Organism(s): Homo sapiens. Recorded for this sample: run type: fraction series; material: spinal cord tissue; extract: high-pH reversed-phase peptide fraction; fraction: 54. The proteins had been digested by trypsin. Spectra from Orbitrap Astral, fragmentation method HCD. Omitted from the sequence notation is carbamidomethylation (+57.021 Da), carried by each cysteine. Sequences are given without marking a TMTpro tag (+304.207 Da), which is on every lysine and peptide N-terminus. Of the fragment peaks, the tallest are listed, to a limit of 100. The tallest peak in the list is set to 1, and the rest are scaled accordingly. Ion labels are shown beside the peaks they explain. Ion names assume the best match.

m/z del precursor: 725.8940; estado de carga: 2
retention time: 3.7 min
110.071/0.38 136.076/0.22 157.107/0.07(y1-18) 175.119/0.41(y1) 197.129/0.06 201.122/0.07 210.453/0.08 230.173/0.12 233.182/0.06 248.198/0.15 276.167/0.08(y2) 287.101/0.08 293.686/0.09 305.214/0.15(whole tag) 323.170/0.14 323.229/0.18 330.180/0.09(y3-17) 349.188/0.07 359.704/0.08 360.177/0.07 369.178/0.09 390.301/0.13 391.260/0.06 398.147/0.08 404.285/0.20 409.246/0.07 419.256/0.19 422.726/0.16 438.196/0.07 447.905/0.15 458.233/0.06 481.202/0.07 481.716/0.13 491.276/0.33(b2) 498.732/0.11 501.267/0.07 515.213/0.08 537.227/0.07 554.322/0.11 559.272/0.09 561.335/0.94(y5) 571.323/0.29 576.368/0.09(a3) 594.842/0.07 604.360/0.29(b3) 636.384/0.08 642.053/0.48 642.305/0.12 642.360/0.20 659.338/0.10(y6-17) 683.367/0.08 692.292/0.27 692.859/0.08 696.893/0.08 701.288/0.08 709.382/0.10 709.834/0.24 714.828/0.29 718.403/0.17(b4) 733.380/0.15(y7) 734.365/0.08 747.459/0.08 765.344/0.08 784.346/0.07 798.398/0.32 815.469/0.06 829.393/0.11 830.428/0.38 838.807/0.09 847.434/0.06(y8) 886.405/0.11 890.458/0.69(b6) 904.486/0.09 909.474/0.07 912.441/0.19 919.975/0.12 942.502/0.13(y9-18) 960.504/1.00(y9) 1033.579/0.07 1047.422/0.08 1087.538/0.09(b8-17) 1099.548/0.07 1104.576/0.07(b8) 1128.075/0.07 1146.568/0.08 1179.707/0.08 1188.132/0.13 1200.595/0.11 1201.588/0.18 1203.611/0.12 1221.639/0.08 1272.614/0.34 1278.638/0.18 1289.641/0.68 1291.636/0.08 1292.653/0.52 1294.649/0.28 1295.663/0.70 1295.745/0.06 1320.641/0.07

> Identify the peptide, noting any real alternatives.
* ADLNGDLTATR: 99%

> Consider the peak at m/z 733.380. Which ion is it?
The signal at m/z 733.380 is annotated y7: the last 7 residues (GDLTATR), charge 1+.

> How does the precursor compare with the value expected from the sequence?
Error in ppm: -0.9 (calculated m/z 725.8947).